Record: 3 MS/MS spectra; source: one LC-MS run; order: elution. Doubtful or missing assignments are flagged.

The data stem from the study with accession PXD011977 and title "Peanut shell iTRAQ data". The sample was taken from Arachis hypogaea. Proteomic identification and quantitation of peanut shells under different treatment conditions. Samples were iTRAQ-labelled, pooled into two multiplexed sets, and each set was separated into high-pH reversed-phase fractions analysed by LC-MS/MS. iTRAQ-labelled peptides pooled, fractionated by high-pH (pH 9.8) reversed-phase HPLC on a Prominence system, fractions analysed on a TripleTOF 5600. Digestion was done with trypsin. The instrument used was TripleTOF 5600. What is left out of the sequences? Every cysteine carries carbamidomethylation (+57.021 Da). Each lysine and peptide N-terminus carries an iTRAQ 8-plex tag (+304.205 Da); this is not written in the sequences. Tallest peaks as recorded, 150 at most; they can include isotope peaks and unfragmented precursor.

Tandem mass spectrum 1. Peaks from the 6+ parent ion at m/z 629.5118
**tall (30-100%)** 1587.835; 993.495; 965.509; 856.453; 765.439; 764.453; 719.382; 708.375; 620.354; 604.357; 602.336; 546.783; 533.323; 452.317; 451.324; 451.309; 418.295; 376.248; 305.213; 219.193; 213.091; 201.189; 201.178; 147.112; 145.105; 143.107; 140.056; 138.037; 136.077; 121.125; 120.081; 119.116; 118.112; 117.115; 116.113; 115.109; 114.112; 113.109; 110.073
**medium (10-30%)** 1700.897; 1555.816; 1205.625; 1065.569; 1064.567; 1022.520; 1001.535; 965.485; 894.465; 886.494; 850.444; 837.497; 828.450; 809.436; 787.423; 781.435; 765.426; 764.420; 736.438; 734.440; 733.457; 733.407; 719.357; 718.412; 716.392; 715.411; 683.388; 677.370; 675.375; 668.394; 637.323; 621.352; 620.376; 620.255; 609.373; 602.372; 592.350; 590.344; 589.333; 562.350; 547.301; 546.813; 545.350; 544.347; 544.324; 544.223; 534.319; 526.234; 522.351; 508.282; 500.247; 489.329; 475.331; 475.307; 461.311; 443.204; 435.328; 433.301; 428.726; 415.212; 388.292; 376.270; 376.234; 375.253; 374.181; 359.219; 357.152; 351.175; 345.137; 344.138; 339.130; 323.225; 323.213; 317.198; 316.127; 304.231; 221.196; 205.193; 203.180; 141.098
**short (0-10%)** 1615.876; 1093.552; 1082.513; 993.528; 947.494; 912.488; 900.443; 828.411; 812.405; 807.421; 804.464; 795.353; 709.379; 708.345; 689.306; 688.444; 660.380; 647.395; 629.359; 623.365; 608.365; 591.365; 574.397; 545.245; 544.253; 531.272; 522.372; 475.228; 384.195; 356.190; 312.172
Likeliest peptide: ALN(+0.98)DHHVLLEGTLLKPNMVTPGSDSAK with an M+1 precursor
Match confidence: 50%
Runners-up: ALN(+0.98)DHHVLLEGTLLKPN(+0.98)MVTPGSDSAK - 35%
Marked peaks, taking the likeliest candidate: 110.073 (imm(H)), 113.109 (reporter), 114.112 (reporter), 115.109 (reporter), 116.113 (reporter), 117.115 (reporter), 118.112 (reporter), 119.116 (reporter), 305.213 (intact tag), 376.248 (b_1), 428.726 (b_5++), 433.301 (y_1-H2O), 451.324 (y_1), 489.329 (b_2), 522.351 (y_2), 546.783 (b_7++), 591.365 (y_3-H2O), 592.350 (y_3-NH3), 604.357 (b_3), 609.373 (y_3), 719.382 (b_4), 828.450 (a_5), 850.444 (y_6-H2O), 856.453 (b_5), 947.494 (y_7-H2O), 965.509 (y_7), 993.495 (b_6), 1205.625 (b_8), 1587.835 (b_12-H2O), 1700.897 (b_13-H2O)

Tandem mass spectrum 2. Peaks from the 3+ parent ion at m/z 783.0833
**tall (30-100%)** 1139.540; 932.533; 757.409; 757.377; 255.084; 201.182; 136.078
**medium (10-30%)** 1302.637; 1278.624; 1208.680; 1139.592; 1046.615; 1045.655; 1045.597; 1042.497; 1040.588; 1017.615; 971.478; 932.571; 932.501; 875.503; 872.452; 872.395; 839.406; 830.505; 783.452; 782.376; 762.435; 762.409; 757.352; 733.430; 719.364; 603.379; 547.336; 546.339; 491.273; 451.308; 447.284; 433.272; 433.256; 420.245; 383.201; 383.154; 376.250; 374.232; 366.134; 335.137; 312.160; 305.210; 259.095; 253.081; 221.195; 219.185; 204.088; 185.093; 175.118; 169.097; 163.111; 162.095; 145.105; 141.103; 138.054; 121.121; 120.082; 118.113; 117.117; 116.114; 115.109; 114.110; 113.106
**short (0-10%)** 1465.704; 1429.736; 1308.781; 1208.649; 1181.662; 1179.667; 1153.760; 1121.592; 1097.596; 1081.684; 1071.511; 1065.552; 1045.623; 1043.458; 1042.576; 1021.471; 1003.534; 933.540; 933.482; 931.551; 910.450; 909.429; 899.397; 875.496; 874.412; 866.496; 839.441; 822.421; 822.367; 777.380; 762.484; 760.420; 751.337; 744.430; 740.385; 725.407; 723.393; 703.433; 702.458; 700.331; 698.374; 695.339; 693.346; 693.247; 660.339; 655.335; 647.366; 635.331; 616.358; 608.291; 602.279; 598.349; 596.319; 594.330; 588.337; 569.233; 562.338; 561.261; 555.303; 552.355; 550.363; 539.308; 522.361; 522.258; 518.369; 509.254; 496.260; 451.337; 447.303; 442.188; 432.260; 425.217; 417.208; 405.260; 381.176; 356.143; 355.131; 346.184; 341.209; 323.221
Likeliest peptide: QISELGIYPAVDPLD(-18.01)STSR
Match confidence: 40%
Runners-up: QISELGIYPAVDPLDST(-18.01)SR - 25%; QISELGIYPAVDPLDS(-18.01)TSR - 10%; QISELGIYPAVDPLDSTS(-18.01)R - 10%
Marked peaks, taking the likeliest candidate: 113.106 (reporter), 114.110 (reporter), 115.109 (reporter), 116.114 (reporter), 117.117 (reporter), 118.113 (reporter), 121.121 (reporter), 136.078 (imm(Y)), 175.118 (y_1), 305.210 (intact tag), 433.272 (b_1), 518.369 (a_2), 616.358 (b_3-NH3), 660.339 (y_6), 744.430 (b_4-H2O), 757.377 (y_7), 762.435 (b_4), 872.395 (y_8), 875.503 (b_5), 932.533 (b_6), 933.540 (b_6 isotope), 971.478 (y_9), 1042.497 (y_10), 1045.623 (b_7), 1139.592 (y_11), 1208.680 (b_8), 1302.637 (y_12)

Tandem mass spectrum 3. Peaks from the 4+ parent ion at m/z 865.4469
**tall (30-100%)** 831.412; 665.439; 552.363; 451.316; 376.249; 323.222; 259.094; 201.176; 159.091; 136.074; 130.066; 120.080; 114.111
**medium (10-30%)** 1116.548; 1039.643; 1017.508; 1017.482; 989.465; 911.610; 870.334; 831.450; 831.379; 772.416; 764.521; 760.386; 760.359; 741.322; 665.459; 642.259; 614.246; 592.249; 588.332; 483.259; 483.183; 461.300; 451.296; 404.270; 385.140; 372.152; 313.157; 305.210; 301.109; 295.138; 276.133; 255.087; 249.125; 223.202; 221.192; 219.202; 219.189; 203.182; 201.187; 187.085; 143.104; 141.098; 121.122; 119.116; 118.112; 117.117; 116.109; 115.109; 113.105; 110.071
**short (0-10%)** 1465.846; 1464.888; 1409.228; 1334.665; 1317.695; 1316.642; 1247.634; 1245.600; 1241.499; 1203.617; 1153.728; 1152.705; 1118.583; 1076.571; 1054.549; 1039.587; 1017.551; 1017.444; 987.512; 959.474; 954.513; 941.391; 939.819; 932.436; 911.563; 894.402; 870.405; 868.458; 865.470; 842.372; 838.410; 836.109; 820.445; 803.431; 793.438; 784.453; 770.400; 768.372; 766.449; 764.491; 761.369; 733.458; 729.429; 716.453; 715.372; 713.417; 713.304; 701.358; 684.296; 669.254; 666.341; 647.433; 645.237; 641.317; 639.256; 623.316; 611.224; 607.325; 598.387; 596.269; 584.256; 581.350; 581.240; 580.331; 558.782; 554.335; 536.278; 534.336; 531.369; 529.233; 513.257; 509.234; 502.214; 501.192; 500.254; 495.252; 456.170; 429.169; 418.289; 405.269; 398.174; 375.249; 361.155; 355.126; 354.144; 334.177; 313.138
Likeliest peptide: APN(+0.98)GDAWVEANGQQYSPSQIGAFVLTK with an M+1 precursor
Match confidence: 40%
Runners-up: APN(+0.98)GDAWVEAN(+0.98)GQQYSPSQIGAFVLTK - 35%; APN(+0.98)GDAWVEANGQQYSPSQ(+0.98)IGAFVLTK - 10%; none of these - 15%
Marked peaks, taking the likeliest candidate: 113.105 (reporter), 114.111 (reporter), 115.109 (reporter), 116.109 (reporter), 117.117 (reporter), 118.112 (reporter), 119.116 (reporter), 121.122 (reporter), 136.074 (imm(Y)), 159.091 (imm(W)), 276.133 (int GAF), 305.210 (intact tag), 372.152 (int EANG), 376.249 (b_1), 451.316 (y_1), 456.170 (int PN(+0.98)GDA), 552.363 (y_2), 588.332 (b_3), 647.433 (y_3-H2O), 665.459 (y_3), 760.386 (b_5), 764.521 (y_4), 831.412 (b_6), 1017.482 (b_7), 1039.643 (y_7), 1116.548 (b_8), 1152.705 (y_8), 1245.600 (b_9), 1316.642 (b_10), 1464.888 (y_11)